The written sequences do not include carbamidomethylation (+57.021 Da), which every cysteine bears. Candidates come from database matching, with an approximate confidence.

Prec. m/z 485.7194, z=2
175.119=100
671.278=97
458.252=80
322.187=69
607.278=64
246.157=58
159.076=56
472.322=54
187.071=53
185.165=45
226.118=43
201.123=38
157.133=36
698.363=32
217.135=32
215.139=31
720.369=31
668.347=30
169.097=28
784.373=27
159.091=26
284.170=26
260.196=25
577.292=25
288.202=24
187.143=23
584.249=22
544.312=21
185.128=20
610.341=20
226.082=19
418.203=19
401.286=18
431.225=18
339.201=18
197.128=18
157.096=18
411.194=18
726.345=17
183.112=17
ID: DALSM(+15.99)DFR
P(correct): 0.99
PTMs: oxidation on M5
Intensity explained: 37%
Bonds covered: 5 of 7
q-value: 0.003
Order not shown by the fragments: D1-A2, M5-D6
Fragment matches: 159.076 -> a2, 175.119 -> y1, 187.071 -> b2, 322.187 -> y2, 584.249 -> y4, 607.278 -> y5-CH4SO, 671.278 -> y5, 720.369 -> y6-CH4SO, 784.373 -> y6

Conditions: Sample: Aquifex aeolicus. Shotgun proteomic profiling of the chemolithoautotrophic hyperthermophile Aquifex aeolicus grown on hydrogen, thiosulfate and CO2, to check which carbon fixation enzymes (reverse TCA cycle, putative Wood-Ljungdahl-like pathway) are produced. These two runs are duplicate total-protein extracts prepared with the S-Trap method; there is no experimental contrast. The sample: strain: VF5; material: cells; medium: SME mineral medium with thiosulfate under H2/CO2; time: late exponential phase; extract: total protein extract (5% SDS), S-Trap digestion. Proteolysis was carried out with trypsin. Instrument = Q Exactive; fragmentation = HCD.